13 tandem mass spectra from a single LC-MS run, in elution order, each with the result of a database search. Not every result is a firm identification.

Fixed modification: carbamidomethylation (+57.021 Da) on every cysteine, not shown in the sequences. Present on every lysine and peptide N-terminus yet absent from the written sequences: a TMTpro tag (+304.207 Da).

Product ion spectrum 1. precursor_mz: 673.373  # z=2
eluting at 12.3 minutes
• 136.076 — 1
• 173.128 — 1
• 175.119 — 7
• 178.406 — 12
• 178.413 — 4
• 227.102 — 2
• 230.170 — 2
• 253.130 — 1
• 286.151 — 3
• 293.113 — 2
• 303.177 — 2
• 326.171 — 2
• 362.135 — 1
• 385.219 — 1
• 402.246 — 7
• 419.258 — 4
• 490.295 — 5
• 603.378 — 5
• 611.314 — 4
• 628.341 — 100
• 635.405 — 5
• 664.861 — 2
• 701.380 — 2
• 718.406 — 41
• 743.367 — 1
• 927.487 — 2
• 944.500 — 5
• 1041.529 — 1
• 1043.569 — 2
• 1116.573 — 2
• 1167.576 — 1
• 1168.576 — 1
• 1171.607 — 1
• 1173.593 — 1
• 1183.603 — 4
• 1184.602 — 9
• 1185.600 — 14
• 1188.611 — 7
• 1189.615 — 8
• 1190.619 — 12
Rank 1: NAIDPEVQR (prob. 99%)
Molecular formula: C51[13C]7H97N15[15N]2O19
Protein's organism: Homo sapiens
Specificity: one end was not made by the enzyme
Fragment assignments:
y1 175.119
internal PE 227.102
y2-NH3 286.151
y2 303.177
internal IDP 326.171
y3-NH3 385.219
y3 402.246
b1 419.258
b2 490.295
b3 603.378
y5-NH3 611.314
y5 628.341
prec-NH3++ 664.861
b4-NH3 701.380
b4 718.406
y6 743.367
y8 927.487
b6 944.500
b7 1043.569

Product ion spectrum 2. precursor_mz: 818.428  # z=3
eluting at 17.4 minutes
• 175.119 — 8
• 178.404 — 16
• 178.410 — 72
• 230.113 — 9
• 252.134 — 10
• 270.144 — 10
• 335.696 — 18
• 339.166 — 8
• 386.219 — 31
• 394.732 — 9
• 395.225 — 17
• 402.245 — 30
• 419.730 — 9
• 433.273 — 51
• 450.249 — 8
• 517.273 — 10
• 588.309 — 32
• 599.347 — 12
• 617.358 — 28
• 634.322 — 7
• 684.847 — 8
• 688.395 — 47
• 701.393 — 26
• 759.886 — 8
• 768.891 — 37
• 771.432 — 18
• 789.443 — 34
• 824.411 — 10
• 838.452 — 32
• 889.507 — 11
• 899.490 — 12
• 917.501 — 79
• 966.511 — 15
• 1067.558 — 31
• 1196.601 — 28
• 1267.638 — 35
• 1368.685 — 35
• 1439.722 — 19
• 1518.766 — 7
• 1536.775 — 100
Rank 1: GAPSATQPATAETQHIADQVR (prob. 99%)
Molecular formula: C97[13C]7H170N30[15N]2O36
Protein's organism: Homo sapiens
Specificity: one end was not made by the enzyme
Fragment assignments:
y1 175.119
internal TQ 230.113
internal PAT-H2O 252.134
internal PAT 270.144
y3 402.245
y7++ 419.730
b2 433.273
internal QHIA 450.249
y4 517.273
y5 588.309
b4-H2O 599.347
b4 617.358
y11++ 634.322
y12++ 684.847
b5 688.395
y6 701.393
y14-H2O++ 759.886
y14++ 768.891
b6-H2O 771.432
b6 789.443
y15-NH3++ 824.411
y7 838.452
a7 889.507
b7-H2O 899.490
b7 917.501
y8 966.511
y9 1067.558
y10 1196.601
y11 1267.638
y12 1368.685
y13 1439.722
y14-H2O 1518.766
y14 1536.775

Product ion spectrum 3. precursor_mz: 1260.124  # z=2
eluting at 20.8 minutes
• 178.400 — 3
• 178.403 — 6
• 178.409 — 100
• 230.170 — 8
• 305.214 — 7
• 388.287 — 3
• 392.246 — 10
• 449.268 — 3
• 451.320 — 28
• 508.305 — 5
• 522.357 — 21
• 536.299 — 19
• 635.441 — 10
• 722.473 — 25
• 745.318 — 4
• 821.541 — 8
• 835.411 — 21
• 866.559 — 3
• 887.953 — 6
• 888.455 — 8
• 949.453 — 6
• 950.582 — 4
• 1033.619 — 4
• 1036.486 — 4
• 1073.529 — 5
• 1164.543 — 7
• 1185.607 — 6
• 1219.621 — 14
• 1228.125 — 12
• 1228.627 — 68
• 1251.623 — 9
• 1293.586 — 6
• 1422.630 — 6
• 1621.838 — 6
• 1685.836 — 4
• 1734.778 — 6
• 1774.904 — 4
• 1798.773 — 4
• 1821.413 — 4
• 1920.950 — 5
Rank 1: SGSPSDNSGAEEM[Oxidation]EVSLAK (prob. 99%)
Molecular formula: C91[13C]14H173N23[15N]4O41S
Protein's organism: Homo sapiens
Fragment assignments:
whole tag 305.214
b1 392.246
b2 449.268
y1 451.320
a3 508.305
y2 522.357
b3 536.299
y3 635.441
y4 722.473
y5 821.541
b6 835.411
b7 949.453
y6 950.582
y7-CH4SO 1033.619
b8 1036.486
b10 1164.543
prec-CH4SO++ 1228.125
b11 1293.586
b12 1422.630

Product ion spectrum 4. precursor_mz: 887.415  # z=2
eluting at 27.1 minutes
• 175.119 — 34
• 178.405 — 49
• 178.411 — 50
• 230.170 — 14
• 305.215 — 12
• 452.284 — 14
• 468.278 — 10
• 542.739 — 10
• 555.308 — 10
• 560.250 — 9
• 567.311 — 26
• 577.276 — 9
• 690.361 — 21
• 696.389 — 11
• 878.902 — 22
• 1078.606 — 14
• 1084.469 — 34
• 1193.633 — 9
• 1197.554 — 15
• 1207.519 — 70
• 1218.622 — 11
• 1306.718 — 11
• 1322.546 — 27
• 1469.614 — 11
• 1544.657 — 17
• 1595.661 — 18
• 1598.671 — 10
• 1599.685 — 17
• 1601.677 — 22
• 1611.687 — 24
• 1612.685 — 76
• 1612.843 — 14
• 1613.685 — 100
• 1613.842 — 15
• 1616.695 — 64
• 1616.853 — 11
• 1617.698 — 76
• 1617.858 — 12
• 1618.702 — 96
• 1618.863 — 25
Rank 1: FDCNNEICIER (prob. 99%)
Molecular formula: C67[13C]7H117N19[15N]2O25S2
Protein's organism: Homo sapiens
Specificity: one end was not made by the enzyme
Fragment assignments:
y1 175.119
whole tag 305.215
b1 452.284
y4-NH3 560.250
b2 567.311
y4 577.276
y5 690.361
prec-NH3++ 878.902
b6 1084.469
b7 1197.554
y9 1207.519
y10 1322.546

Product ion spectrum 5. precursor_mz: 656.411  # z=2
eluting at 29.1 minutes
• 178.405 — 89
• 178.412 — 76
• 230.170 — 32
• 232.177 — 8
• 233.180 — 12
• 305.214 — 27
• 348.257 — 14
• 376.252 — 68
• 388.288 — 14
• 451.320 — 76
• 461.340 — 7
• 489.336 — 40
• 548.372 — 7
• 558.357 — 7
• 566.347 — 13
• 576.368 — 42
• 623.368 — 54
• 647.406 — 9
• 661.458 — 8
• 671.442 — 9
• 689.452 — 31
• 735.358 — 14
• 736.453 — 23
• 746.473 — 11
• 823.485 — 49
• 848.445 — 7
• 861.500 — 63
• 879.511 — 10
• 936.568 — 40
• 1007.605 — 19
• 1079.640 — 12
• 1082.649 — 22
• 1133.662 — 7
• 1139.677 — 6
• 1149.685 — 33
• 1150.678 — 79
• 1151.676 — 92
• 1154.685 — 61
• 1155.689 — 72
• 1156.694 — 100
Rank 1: ALSLGDK (prob. 99%)
Molecular formula: C46[13C]14H104N10[15N]4O17
Specificity: one end was not made by the enzyme
Fragment assignments:
whole tag 305.214
a1 348.257
b1 376.252
y1 451.320
a2 461.340
b2 489.336
a3 548.372
b3-H2O 558.357
y2 566.347
b3 576.368
y3 623.368
prec-H2O++ 647.406
a4 661.458
b4-H2O 671.442
b4 689.452
y4 736.453
b5 746.473
y5 823.485
b6 861.500
y6 936.568

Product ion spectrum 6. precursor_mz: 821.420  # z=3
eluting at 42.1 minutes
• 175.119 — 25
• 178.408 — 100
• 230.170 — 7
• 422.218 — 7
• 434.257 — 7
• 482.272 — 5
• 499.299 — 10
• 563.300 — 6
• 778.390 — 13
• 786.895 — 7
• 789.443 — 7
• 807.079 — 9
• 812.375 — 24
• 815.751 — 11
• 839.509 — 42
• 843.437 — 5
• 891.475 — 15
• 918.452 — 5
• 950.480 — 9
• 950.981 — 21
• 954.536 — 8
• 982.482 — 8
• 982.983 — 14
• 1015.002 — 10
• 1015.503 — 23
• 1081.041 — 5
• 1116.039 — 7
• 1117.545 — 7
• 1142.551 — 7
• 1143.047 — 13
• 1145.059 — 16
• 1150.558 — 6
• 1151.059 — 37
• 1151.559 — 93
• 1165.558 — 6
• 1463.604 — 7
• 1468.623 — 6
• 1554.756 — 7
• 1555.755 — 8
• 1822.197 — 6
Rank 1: EESQLPGTGGPEDVLQPVQR + a sodium ion in place of a proton (+21.982 Da) (site open) (prob. 40%); none of these (prob. 60%)
Fragment assignments:
y1 175.119
b1 434.257
y4-NH3 482.272
y4 499.299
b2 563.300
b4 778.390
prec-NH3+++ 815.751
y7 839.509
b5 891.475
y18++ 950.480
y8 954.536
y19++ 1015.002
y15-NH3 1554.756
y15-NH3 M+1 1555.755

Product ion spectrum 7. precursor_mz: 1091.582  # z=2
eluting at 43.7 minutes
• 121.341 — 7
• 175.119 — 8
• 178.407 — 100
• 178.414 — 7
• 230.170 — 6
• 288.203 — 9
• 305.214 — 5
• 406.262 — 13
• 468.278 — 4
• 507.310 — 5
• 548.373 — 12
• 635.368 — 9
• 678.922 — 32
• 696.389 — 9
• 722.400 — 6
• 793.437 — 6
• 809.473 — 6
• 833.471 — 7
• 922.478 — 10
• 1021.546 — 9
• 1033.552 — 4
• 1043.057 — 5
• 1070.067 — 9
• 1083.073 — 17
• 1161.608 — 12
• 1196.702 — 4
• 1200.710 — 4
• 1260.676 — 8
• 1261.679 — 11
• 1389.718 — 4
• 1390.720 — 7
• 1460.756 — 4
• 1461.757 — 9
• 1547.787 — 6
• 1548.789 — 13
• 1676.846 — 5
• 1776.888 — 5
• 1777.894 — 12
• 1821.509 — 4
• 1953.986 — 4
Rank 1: TTQSAEVGAAETTLTELR (prob. 99%)
Molecular formula: C85[13C]7H157N23[15N]2O35
Protein's organism: Homo sapiens
Specificity: one end was not made by the enzyme
Fragment assignments:
y1 175.119
y2 288.203
whole tag 305.214
b1 406.262
b2 507.310
b3 635.368
b4 722.400
b5 793.437
y7 833.471
b6 922.478
b7 1021.546
y9 1033.552
prec-NH3++ 1083.073
y11 1161.608
y12 1260.676
y12 M+1 1261.679
y13 1389.718
y14 1460.756
y15 1547.787
y17 1776.888

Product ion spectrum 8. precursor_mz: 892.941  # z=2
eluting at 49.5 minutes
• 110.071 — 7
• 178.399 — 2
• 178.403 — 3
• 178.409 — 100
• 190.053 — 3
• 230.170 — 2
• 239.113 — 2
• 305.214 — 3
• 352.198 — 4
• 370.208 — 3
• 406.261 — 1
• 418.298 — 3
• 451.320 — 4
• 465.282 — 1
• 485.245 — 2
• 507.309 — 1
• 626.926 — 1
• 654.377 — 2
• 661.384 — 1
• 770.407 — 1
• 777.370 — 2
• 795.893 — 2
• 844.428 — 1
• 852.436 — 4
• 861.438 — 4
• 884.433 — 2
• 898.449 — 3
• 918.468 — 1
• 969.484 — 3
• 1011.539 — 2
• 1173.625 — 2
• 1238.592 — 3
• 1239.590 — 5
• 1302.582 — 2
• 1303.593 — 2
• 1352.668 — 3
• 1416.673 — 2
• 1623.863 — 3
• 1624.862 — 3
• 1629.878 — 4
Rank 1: TTFDEAM[Oxidation]ADLHTL (prob. 90%)
Molecular formula: C71[13C]7H122N16[15N]2O27S
Protein's organism: Homo sapiens
Specificity: one end was not made by the enzyme
Fragment assignments:
imm(H) 110.071
whole tag 305.214
y3-H2O 352.198
y3 370.208
b1 406.261
y4-H2O 465.282
b2 507.309
b3 654.377
b5 898.449
b6 969.484
b9-CH4SO 1238.592
b9-CH4SO M+1 1239.590
b9 1302.582
b9 M+1 1303.593

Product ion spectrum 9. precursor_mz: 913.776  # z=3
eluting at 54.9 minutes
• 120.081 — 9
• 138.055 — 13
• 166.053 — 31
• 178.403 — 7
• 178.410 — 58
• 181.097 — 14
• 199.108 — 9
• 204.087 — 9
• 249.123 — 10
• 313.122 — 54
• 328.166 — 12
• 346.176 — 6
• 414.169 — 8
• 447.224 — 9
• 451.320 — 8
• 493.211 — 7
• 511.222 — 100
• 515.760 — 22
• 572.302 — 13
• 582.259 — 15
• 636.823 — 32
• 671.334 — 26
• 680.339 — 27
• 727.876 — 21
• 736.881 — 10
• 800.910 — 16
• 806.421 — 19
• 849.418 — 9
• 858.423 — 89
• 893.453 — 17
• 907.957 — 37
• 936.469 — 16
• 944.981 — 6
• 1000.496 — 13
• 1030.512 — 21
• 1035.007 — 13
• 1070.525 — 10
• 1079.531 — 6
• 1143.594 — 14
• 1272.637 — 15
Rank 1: GISEDSHLESLQDVGQSAAPTFM[Oxidation] (prob. 99%)
Molecular formula: C110[13C]7H184N28[15N]2O43S
Protein's organism: Homo sapiens
Specificity: one end was not made by the enzyme
Fragment assignments:
imm(F) 120.081
y1 166.053
internal PT-H2O 181.097
internal PT 199.108
y2-CH4SO 249.123
y2 313.122
internal PTF-H2O 328.166
internal PTF 346.176
y3 414.169
y4-CH4SO 447.224
y4-H2O 493.211
y4 511.222
b7++ 515.760
b8++ 572.302
y5 582.259
b9++ 636.823
b10-H2O++ 671.334
b10++ 680.339
b11-H2O++ 727.876
b11++ 736.881
b12++ 800.910
b5 806.421
b13-H2O++ 849.418
b13++ 858.423
b6 893.453
b14++ 907.957
b15++ 936.469
b16++ 1000.496
b7 1030.512
b17-H2O++ 1035.007
b18-H2O++ 1070.525
b18++ 1079.531
b8 1143.594
b9 1272.637

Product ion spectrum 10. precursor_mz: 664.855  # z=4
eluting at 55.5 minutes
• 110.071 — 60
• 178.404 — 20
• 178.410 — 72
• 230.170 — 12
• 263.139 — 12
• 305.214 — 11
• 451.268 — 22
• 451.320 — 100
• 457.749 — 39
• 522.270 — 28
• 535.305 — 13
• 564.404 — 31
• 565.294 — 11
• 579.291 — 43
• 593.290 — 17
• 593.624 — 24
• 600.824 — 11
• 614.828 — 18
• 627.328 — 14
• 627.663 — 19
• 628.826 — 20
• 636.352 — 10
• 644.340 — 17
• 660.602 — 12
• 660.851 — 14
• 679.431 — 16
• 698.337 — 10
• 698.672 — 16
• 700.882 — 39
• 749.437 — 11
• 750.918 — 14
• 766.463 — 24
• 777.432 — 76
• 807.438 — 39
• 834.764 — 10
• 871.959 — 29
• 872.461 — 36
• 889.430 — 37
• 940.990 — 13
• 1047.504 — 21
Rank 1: TEEIHENVISPSDLSDIK, carrying a sodium ion in place of a proton (+21.982 Da) at an undetermined site (prob. 90%)
Protein's organism: Homo sapiens
Fragment assignments:
imm(H) 110.071
whole tag 305.214
y1 451.320
b5++ 457.749
b6++ 522.270
b2 535.305
y2 564.404
b7++ 579.291
y8++ 600.824
y14+++ 627.328
y14+++ M+1 627.663
b8++ 628.826
a3 636.352
y9++ 644.340
prec-NH3++++ 660.602
prec-NH3++++ M+1 660.851
y3 679.431
y10++ 700.882
y4-NH3 749.437
y4 766.463
b4 777.432
y12++ 807.438
y13++ 871.959
y13++ M+1 872.461
b13++ 889.430

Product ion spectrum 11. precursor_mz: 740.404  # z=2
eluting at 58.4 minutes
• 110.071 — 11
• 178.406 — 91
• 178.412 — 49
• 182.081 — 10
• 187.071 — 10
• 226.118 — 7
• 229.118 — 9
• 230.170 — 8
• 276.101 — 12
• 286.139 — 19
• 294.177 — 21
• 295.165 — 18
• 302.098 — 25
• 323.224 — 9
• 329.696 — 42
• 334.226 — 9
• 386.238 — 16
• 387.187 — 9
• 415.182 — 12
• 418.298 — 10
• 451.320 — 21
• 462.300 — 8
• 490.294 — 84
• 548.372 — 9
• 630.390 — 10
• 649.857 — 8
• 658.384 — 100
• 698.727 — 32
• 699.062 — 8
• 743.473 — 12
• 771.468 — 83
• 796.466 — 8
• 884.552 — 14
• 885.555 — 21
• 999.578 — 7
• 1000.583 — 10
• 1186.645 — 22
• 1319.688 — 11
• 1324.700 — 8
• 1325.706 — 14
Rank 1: GQPAIIDGELY (prob. 99%)
Molecular formula: C61[13C]7H107N13[15N]2O21
Protein's organism: Homo sapiens
Specificity: one end was not made by the enzyme
Fragment assignments:
y1 182.081
internal IDG 286.139
y2 295.165
internal DGE 302.098
internal IDGE 415.182
a2 462.300
b2 490.294
a4 630.390
b4 658.384
a5 743.473
b5 771.468
b6 884.552
b7 999.578

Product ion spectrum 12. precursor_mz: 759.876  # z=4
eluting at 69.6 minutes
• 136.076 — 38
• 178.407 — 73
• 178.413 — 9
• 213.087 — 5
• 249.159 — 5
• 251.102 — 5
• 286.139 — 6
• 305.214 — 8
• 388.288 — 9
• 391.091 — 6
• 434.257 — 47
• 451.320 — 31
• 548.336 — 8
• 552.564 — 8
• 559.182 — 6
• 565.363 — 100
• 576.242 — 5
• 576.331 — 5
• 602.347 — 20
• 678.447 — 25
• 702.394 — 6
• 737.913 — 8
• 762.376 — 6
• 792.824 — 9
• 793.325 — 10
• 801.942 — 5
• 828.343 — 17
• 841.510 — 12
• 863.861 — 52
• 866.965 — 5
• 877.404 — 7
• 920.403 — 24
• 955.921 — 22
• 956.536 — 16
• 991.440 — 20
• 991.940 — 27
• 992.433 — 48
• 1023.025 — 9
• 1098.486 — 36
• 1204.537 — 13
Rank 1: none found

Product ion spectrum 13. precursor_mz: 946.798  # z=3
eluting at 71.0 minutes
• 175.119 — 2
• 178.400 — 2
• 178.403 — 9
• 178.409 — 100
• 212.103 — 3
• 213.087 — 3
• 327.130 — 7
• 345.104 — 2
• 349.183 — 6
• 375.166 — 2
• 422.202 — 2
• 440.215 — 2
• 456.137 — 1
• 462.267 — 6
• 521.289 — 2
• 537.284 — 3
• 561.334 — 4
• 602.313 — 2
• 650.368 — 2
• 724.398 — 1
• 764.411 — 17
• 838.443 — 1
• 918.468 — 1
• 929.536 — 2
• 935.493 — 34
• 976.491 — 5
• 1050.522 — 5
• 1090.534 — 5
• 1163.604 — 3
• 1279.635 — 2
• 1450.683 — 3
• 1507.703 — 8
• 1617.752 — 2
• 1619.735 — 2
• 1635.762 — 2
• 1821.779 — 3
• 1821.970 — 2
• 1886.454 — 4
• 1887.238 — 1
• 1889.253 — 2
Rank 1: no confident match

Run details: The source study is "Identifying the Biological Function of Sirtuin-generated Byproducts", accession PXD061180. Sample: Homo sapiens. The study asks whether O-acetyl-ADP-ribose, a byproduct of sirtuin deacetylation, and related metabolites bind proteins. HCT116 cell lysates were treated with water or each metabolite, heated over a temperature gradient, and the soluble proteome was quantified in one TMTpro multiplex using a proteome integral solubility (PISA) assay. The runs are basic reversed-phase fractions of that single multiplex. Conditions of this sample: strain: HCT116; material: cell lysate; extract: soluble fraction after 48-58 °C heat gradient; multiplexed treatments: water control, O-acetyl-ADP-ribose, ADP-ribose, nicotinamide, NAD, AMP (1 mM each). Protein cleavage by trypsin. Which instrument and fragmentation? Orbitrap Fusion Lumos and HCD.